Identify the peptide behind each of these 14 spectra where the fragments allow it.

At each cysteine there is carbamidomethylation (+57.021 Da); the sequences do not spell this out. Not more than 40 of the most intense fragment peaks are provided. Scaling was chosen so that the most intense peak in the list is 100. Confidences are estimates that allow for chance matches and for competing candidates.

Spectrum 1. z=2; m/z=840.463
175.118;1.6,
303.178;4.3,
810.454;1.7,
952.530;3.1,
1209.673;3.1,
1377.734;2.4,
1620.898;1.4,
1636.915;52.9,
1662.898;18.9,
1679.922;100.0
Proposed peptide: [Carbamyl]-LKGETRPVNPLEQR 25%; or LK[Carbamyl]GETRPVNPLEQR 15%
Identified fragments (best match): 1679.92 [parent], 303.18 [y2], 952.53 [y8], 1209.67 [y10], 1377.73 [b12], 175.12 [y1]

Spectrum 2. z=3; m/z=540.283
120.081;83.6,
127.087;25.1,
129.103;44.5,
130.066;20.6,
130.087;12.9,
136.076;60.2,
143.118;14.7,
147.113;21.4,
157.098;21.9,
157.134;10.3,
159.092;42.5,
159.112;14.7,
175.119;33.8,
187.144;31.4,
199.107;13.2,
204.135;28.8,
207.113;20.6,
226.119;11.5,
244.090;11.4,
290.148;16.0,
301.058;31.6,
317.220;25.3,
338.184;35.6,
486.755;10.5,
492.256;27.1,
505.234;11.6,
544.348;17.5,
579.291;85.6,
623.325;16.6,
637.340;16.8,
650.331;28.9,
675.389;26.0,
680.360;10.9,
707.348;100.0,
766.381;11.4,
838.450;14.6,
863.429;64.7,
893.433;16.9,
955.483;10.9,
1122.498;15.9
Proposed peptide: AK[Carbamyl]QHATTYMNILGK 50%; or [Carbamyl]-AKQHATTYMNILGK 35%
Identified fragments (best match): 136.08 [Y immonium], 129.10 [y1-H2O], 204.14 [y2], 675.39 [y6], 317.22 [y3], 147.11 [y1], 544.35 [y5], 159.11 [y3²⁺], 838.45 [y7], 130.09 [y1-NH3], 226.12 [b2-NH3], 680.36 [b6]

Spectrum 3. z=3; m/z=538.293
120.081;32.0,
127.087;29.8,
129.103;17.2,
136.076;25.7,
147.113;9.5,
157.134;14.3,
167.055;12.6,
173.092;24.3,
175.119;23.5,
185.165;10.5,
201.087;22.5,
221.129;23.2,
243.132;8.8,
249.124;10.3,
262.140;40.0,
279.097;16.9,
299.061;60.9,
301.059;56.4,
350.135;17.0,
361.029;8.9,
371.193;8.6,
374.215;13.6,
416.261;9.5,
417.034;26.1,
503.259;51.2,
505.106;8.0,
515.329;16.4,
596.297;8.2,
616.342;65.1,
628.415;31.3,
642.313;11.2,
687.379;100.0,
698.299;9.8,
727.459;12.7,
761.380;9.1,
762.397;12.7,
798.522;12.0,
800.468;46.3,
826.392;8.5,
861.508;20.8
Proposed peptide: unknown

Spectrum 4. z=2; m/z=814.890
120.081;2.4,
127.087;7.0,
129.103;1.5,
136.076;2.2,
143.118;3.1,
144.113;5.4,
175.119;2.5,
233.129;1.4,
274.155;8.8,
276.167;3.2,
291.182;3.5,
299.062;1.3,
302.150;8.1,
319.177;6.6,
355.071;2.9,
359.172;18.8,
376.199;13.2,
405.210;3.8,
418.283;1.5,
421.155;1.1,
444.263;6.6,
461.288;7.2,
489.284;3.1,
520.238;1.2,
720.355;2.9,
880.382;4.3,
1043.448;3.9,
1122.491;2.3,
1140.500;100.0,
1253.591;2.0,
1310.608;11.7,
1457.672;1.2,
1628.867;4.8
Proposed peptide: K[Carbamyl]FGIPYCSIDETR 85%; or [Carbamyl]-KFGIPYCSIDETR 5%
Identified fragments (best match): 1140.50 [y9], 359.17 [b3-NH3], 376.20 [b3], 1310.61 [y11], 302.15 [b2-NH3], 461.29 [a4], 319.18 [b2], 144.11 [a1], 880.38 [y7], 1043.45 [y8], 405.21 [y3], 291.18 [a2], 276.17 [y2], 489.28 [b4], 720.36 [y6], 175.12 [y1], 120.08 [F immonium], 1122.49 [y9-H2O], 136.08 [Y immonium], 1253.59 [y10], 1457.67 [y12], 520.24 [y4], 421.16 [PYC internal]

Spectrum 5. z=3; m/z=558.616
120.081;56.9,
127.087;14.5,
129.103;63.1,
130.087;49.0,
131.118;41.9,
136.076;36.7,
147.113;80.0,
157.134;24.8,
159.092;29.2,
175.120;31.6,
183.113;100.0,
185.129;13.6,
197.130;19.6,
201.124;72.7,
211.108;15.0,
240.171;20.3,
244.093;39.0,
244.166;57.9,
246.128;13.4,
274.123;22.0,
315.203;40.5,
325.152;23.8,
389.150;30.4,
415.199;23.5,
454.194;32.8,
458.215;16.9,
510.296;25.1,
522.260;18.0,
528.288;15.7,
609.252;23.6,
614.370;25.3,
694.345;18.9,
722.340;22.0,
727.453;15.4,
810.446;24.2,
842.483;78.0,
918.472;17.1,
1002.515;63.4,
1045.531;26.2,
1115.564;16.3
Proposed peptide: EVNELIAASNVYTVK, carrying an aluminium ion in place of three protons (+23.958 Da) at an undetermined site 40%
Identified fragments: 147.11 [y1], 201.12 [a2], 129.10 [y1-H2O], 130.09 [y1-NH3], 136.08 [Y immonium], 510.30 [y4], 810.45 [y7], 325.15 [b3-H2O], 609.25 [b5], 722.34 [b6], 694.35 [a6], 211.11 [b2-H2O]

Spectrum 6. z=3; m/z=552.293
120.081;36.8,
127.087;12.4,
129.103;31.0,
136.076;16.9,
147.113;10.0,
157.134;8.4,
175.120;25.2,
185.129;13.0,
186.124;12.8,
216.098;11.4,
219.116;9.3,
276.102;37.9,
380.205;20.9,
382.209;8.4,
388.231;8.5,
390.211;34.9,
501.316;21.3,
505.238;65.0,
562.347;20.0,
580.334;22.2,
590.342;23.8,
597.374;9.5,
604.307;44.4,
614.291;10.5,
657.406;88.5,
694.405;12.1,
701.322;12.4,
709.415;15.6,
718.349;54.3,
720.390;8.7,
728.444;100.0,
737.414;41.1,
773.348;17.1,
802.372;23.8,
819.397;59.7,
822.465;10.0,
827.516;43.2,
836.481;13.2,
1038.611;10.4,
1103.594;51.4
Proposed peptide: AK[Carbamyl]HPLFVTNVDNTR 85%
Identified fragments: 505.24 [y4], 819.40 [y7], 718.35 [y6], 604.31 [y5], 737.41 [b6], 120.08 [F immonium], 390.21 [y3], 175.12 [y1], 590.34 [b5], 802.37 [y7-NH3], 380.21 [b3], 562.35 [a5], 709.42 [a6], 836.48 [b7], 701.32 [y6-NH3], 216.10 [TN internal], 720.39 [b6-NH3]

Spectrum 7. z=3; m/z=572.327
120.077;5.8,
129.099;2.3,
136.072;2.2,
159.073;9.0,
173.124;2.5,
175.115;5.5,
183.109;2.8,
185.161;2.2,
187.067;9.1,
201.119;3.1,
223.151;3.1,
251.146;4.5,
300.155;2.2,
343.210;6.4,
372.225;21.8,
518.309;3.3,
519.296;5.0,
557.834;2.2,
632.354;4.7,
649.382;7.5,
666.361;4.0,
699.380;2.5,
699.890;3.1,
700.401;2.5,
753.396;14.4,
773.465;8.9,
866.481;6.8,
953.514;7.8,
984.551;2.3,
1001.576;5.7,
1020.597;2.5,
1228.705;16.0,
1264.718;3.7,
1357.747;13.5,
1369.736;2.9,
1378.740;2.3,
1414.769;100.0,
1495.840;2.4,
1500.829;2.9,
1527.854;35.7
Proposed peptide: HILK[Carbamyl]NISLSFFPGAK 80%; or [Carbamyl]-HILKNISLSFFPGAK 5%
Identified fragments (best match): 372.23 [y4], 753.40 [y7], 953.51 [y9], 649.38 [b5], 866.48 [y8], 519.30 [y5], 632.35 [b5-NH3], 666.36 [y6], 518.31 [b4-NH3]

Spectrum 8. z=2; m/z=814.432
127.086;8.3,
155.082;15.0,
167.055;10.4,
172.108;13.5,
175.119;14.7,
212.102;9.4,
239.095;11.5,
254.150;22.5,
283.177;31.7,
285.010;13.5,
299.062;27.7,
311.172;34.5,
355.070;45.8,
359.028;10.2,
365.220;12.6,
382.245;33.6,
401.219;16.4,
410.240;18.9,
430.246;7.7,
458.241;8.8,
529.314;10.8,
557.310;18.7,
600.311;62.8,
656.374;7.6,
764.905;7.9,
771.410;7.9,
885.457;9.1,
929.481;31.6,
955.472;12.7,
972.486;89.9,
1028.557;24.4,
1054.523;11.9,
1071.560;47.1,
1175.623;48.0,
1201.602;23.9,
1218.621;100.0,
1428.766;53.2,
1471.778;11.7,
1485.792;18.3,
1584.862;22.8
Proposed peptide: VGPGVFVSNK[Carbamyl]PQAER 90%
Identified fragments: 1218.62 [y10], 972.49 [y8], 600.31 [y5], 1071.56 [y9], 311.17 [b4], 382.25 [a5], 283.18 [a4], 1028.56 [b10], 1201.60 [y10-NH3], 254.15 [b3], 410.24 [b5], 557.31 [b6], 401.22 [PGVF internal], 155.08 [GP internal], 175.12 [y1], 955.47 [y8-NH3], 1054.52 [y9-NH3], 1471.78 [y13], 529.31 [a6], 212.10 [GPG internal], 885.46 [y7], 127.09 [GP-CO internal], 764.91 [y14²⁺], 771.41 [y6], 656.37 [b7]

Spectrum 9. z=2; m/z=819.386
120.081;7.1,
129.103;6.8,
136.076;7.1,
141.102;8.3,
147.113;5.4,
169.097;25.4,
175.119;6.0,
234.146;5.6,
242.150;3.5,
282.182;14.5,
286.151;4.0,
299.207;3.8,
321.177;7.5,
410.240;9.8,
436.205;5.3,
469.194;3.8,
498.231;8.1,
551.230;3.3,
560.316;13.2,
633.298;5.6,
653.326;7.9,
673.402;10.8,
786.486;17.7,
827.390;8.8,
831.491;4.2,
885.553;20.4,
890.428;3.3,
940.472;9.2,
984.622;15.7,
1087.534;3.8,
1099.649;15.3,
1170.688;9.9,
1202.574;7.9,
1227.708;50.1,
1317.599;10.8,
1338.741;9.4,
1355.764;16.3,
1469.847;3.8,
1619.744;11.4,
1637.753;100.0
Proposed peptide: [Formyl]-TRPDLSEIFDDSSK 55%; or T[Formyl]RPDLSEIFDDSSK 30%
Identified fragments (best match): 1317.60 [b11], 940.47 [b8], 827.39 [b7], 498.23 [b4], 1202.57 [b10], 321.18 [y3], 120.08 [F immonium], 129.10 [y1-H2O], 234.15 [y2], 147.11 [y1], 436.21 [y4], 286.15 [b2], 1087.53 [b9], 551.23 [y5]

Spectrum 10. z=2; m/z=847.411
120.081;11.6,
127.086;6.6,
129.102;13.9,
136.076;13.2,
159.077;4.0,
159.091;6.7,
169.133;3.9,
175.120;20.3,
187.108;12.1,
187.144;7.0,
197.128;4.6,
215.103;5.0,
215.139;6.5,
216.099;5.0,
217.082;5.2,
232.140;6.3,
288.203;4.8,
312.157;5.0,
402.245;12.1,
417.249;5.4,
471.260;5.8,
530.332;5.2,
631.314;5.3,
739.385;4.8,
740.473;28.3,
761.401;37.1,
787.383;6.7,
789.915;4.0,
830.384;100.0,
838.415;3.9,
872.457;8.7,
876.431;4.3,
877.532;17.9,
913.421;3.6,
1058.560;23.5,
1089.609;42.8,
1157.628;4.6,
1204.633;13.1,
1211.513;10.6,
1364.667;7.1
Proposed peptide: DTLCDPDHPIILER 99%
Identified fragments: 1089.61 [y9], 740.47 [y6], 175.12 [y1], 877.53 [y7], 1204.63 [y10], 1364.67 [y11], 417.25 [y3], 217.08 [b2], 530.33 [y4], 312.16 [b3-H2O], 739.39 [y12²⁺], 789.92 [y13²⁺], 838.42 [parent-H2O²⁺]

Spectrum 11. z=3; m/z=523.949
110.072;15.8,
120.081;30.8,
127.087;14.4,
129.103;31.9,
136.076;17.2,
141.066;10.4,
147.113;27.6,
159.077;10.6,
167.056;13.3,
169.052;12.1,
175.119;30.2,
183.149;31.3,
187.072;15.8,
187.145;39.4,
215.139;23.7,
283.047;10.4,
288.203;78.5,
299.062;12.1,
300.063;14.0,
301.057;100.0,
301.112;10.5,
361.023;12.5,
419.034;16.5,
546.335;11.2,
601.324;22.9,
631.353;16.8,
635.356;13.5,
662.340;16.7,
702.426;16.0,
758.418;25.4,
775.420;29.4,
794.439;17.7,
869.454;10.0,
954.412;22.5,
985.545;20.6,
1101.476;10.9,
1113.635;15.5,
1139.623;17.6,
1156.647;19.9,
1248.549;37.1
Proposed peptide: ADNIK[Carbamyl]VTRPEDLR 85%
Identified fragments: 288.20 [y2], 175.12 [y1], 985.55 [y8], 1156.65 [y9], 1139.62 [y9-NH3], 187.07 [b2], 159.08 [a2], 301.11 [b3], 869.45 [y7-NH3]

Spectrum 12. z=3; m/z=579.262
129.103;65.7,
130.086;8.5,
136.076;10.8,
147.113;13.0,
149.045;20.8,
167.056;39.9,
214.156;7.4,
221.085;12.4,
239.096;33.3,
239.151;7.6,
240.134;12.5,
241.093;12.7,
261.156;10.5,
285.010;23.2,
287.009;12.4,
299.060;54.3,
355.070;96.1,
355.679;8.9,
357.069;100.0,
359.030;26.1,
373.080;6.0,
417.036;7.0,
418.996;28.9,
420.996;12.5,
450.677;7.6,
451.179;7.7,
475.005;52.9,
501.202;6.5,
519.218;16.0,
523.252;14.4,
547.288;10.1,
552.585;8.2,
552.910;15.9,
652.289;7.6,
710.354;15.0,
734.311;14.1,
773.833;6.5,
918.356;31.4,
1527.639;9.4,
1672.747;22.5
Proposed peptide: KQIEEATSDYDREK plus an aluminium ion in place of three protons (+23.958 Da), site not determined 40%
Identified fragments: 129.10 [y1-H2O], 918.36 [y7-H2O], 519.22 [y8²⁺], 710.35 [y5], 147.11 [y1], 240.13 [b2-NH3], 136.08 [Y immonium], 547.29 [y4], 355.68 [y5²⁺], 130.09 [y1-NH3], 239.15 [b2-H2O]

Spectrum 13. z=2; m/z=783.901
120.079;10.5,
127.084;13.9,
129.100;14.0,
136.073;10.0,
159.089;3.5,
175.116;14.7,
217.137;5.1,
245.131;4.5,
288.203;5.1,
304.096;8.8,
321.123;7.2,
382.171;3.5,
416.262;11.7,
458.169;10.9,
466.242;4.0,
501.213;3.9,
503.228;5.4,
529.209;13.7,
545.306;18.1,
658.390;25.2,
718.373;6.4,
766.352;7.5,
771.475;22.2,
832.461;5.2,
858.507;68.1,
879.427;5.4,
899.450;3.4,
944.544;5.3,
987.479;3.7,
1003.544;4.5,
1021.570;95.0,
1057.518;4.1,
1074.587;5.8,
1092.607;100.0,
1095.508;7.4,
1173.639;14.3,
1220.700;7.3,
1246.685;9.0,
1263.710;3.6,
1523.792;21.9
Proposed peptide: [Formyl]-NGM[Oxidation]KAYSLLEQLR 85%
Identified fragments: 1092.61 [y9], 1021.57 [y8], 858.51 [y7], 658.39 [y5], 771.48 [y6], 545.31 [y4], 529.21 [b5-NH3], 416.26 [y3], 458.17 [b4-NH3], 1220.70 [y10], 1074.59 [y9-H2O], 288.20 [y2]

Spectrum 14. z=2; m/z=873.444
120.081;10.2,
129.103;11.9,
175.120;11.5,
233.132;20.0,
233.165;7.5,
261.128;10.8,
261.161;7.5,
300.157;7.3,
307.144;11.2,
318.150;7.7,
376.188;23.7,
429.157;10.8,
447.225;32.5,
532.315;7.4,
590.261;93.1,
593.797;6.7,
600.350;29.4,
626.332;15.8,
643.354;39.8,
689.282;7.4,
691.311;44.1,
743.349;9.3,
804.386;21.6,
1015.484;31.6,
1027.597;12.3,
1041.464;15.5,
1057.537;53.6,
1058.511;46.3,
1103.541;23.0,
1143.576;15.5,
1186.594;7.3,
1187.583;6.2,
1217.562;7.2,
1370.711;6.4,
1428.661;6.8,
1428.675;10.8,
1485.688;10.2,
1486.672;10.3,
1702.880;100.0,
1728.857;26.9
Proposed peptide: FLDALKGENDPEAK[Carbamyl]R 80%; or FLDALK[Carbamyl]GENDPEAKR 5%
Identified fragments (best match): 643.35 [y5], 447.23 [b4], 376.19 [b3], 1103.54 [b10], 626.33 [y5-NH3], 1041.46 [y9-NH3], 175.12 [y1], 120.08 [F immonium], 261.16 [b2], 233.17 [a2], 300.16 [LDA internal], 1186.59 [y10], 593.80 [y10²⁺], 1370.71 [y12]

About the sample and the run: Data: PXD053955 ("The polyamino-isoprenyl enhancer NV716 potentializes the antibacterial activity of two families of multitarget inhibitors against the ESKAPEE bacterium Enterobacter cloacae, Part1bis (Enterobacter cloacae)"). Sample species: Enterobacter cloacae. The peptides come from proteins digested with trypsin. Tandem mass spectra were obtained on Q Exactive Plus. Where isotope peaks gave a fragment's charge, it was converted to its singly charged m/z.